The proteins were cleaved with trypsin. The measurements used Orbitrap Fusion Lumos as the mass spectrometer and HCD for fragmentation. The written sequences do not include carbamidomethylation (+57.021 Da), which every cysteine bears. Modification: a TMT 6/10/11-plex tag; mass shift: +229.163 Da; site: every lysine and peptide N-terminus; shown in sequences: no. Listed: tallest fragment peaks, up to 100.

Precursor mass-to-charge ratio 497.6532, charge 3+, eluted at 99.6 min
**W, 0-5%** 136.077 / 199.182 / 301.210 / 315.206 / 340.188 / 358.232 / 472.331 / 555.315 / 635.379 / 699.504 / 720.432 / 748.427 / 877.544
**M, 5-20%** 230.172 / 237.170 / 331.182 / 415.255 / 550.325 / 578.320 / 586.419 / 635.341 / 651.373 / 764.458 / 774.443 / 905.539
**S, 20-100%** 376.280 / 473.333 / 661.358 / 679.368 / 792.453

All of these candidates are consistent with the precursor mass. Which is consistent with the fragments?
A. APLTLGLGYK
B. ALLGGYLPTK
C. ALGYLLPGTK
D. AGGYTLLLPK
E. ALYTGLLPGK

AGGYTLLLPK, listed as D. How many b and y ions does each candidate match? 2 for A, 2 for B, 2 for C, 12 for D and 2 for E.

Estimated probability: 99%
Fragment ions:
ion	m/z
y(1)	376.28
y(2)	473.33
y(2)(2+)	237.17
y(3)	586.42
y(4)	699.50
b(1)	301.21
b(2)	358.23
b(3)	415.26
b(4)	578.32
b(5)	679.37
b(6)	792.45
b(7)	905.54
b(5)-18	661.36
b(6)-18	774.44
a(4)	550.33
a(5)	651.37
a(6)	764.46
a(7)	877.54
Y immonium	136.08
tag ion	230.17